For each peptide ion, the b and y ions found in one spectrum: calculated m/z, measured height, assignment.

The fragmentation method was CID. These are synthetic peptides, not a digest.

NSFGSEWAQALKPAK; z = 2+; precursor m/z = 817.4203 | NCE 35
<peaks>
315.203		40 "y3"
349.151		3 "b3"
378.242		1 "y7++"
406.172		2 "b4"
413.761		4 "y8++"
443.298		26 "y4"
493.204		2 "b5"
506.801		2 "y9++"
556.382		13 "y5"
571.322		6 "y10++"
614.838		5 "y11++"
622.247		4 "b6"
627.419		20 "y6"
643.349		16 "y12++"
660.323		5 "b12++"
708.849		7 "b13++"
716.883		65 "y13++"
744.367		12 "b14++"
755.477		22 "y7"
760.399		21 "y14++"
808.326		100 "b7"
826.515		23 "y8"
879.363		7 "b8"
1007.422		12 "b9"
1012.594		45 "y9"
1078.459		12 "b10"
1141.636		15 "y10"
1191.543		29 "b11"
1228.668		9 "y11"
1285.690		27 "y12"
1319.638		16 "b12"
1432.758		6 "y13"
1487.728		6 "b14"
</peaks>

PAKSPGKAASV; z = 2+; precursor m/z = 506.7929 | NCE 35
<peaks>
169.097		5 "b2"
205.118		6 "y2"
276.155		1 "y3"
297.192		29 "b3"
315.184		4 "y7++"
333.700		2 "b7++"
347.193		1 "y4"
369.219		3 "b8++"
384.224		50 "b4"
404.737		29 "b9++"
422.748		44 "y9++"
448.253		36 "b10++"
458.267		16 "y10++"
475.287		6 "y5"
481.277		1 "b5"
532.309		4 "y6"
629.362		100 "y7"
666.393		7 "b7"
716.394		80 "y8"
737.430		4 "b8"
808.468		14 "b9"
844.489		17 "y9"
895.500		2 "b10"
915.526		3 "y10"
</peaks>

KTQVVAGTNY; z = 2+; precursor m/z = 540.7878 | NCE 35
<peaks>
182.081		15 "y1"
230.150		2 "b2"
278.676		6 "b5++"
296.124		20 "y2"
358.208		6 "b3"
393.229		1 "b8++"
397.172		5 "y3"
450.251		36 "b9++"
454.193		35 "y4"
457.277		32 "b4"
525.230		79 "y5"
556.345		100 "b5"
624.299		32 "y6"
627.382		64 "b6"
684.404		7 "b7"
723.367		10 "y7"
785.452		31 "b8"
851.426		3 "y8"
899.495		42 "b9"
</peaks>

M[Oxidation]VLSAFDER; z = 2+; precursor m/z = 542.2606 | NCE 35
<peaks>
175.119		6 "y1"
247.111		45 "b2"
304.162		32 "y2"
360.195		66 "b3"
362.667		2 "y6++"
419.188		14 "y3"
447.227		10 "b4"
518.264		8 "b5"
566.257		29 "y4"
637.294		29 "y5"
665.333		4 "b6"
724.326		100 "y6"
780.360		14 "b7"
837.410		94 "y7"
909.402		3 "b8"
936.479		3 "y8"
</peaks>

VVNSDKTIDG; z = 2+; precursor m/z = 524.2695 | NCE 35
<peaks>
191.066		22 "y2"
199.144		27 "b2"
304.150		3 "y3"
313.187		10 "b3"
372.698		2 "b7++"
400.219		6 "b4"
405.198		3 "y4"
425.201		10 "y8++"
429.240		4 "b8++"
474.735		14 "y9++"
486.753		89 "b9++"
515.246		100 "b5"
533.293		6 "y5"
643.341		3 "b6"
648.320		11 "y6"
735.352		16 "y7"
744.389		9 "b7"
849.395		89 "y8"
857.473		64 "b8"
948.463		3 "y9"
</peaks>

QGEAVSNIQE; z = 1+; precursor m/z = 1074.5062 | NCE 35
<peaks>
485.235		14 "b5"
503.246		14 "y4"
572.267		14 "b6"
590.278		41 "y5"
686.310		9 "b7"
689.346		27 "y6"
760.384		18 "y7"
799.394		59 "b8"
889.426		5 "y8"
927.453		100 "b9"
946.448		18 "y9"
</peaks>

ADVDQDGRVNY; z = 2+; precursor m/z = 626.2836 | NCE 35
<peaks>
187.071		1 "b2"
286.140		2 "b3"
296.124		12 "y2"
395.193		11 "y3"
401.167		8 "b4"
426.204		4 "y7++"
478.725		12 "b9++"
483.717		10 "y8++"
529.225		10 "b5"
533.252		25 "y9++"
535.747		79 "b10++"
551.294		11 "y4"
608.315		100 "y5"
644.252		19 "b6"
701.274		2 "b7"
723.342		12 "y6"
851.401		7 "y7"
857.375		28 "b8"
956.443		38 "b9"
966.428		13 "y8"
1065.496		2 "y9"
1070.486		3 "b10"
</peaks>